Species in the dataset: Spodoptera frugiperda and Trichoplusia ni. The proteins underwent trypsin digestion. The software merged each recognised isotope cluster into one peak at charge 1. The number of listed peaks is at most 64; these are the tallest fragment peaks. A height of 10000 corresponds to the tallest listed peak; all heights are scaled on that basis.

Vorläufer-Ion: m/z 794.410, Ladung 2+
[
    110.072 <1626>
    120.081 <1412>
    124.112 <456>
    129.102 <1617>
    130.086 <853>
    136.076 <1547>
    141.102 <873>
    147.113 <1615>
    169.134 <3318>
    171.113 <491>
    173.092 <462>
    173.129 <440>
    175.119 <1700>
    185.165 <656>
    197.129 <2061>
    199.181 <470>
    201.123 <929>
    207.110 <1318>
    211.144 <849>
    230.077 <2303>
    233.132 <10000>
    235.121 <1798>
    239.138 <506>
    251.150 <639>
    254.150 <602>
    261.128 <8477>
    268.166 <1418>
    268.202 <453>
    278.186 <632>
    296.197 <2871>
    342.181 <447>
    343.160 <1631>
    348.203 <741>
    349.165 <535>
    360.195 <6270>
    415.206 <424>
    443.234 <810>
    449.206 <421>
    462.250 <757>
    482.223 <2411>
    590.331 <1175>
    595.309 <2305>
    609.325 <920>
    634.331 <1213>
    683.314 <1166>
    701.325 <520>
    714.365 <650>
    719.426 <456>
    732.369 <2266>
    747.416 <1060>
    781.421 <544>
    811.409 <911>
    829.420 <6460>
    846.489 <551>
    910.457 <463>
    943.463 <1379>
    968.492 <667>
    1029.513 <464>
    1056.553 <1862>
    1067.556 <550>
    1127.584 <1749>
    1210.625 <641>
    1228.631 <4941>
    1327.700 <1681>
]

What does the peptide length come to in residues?
Its length is 14 residues.

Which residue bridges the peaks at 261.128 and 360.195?
A gap of 99.067 fits valine (V), residue mass 99.068.

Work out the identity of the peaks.
mz,ion
110.07,immonium H
129.10,y1-H2O
130.09,y1-NH3
136.08,immonium Y
147.11,y1
171.11,internal IG
173.09,internal TA
173.13,internal VT-CO
197.13,b2-CH4SO
201.12,internal VT
233.13,a2
235.12,internal PH
251.15,internal HI
261.13,b2
296.20,b3-CH4SO
342.18,b3-H2O
348.20,internal PHI
349.17,internal NPH
360.20,b3
443.23,b4-H2O
449.21,internal IGYD
462.25,internal LNPH
482.22,y4
595.31,y5
683.31,internal PHIGYD
732.37,y6
811.41,y7-H2O
829.42,y7
943.46,y8
1056.55,y9
1127.58,y10
1210.63,y11-H2O
1228.63,y11
1327.70,y12

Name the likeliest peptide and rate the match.
M[Oxidation]LVTALNPHIGYDK
Reliability: high, 99%